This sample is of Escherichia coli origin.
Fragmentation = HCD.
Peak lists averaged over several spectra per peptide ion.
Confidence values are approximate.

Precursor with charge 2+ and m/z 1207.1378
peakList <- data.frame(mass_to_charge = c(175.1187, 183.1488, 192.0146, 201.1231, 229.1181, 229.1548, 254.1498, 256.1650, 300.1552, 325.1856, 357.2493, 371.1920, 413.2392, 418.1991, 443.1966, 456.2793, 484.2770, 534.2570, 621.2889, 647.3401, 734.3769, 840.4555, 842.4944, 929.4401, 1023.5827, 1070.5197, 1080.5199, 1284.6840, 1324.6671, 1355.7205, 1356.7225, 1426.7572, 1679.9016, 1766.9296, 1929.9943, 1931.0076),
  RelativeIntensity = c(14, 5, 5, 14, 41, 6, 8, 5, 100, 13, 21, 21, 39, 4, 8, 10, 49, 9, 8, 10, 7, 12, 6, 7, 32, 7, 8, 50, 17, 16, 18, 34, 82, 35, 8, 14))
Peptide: DLALAYSPGVAAPCLEIEKDPLK
Confidence in the match: 0.99
Runners-up: -
Formula: C109H177N25O34S; Calculated monoisotopic mass: 2412.2610 Da; Cleavages seen: 11 of 22
Annotated peaks: 201.1231 [a2], 229.1181 [b2], 254.1498 [int PGV], 256.1650 [int ALA], 300.1552 [b3], 325.1856 [int PGVA], 357.2493 [y3], 413.2392 [b4], 443.1966 [int PCLE], 456.2793 [a5], 484.2770 [b5], 647.3401 [b6], 734.3769 [b7], 840.4555 [y16(2+)], 842.4944 [y7], 1284.6840 [y11], 1355.7205 [y12], 1356.7225 [y12 isotope], 1426.7572 [y13], 1679.9016 [y16], 1766.9296 [y17], 1929.9943 [y18], 1931.0076 [y18 isotope]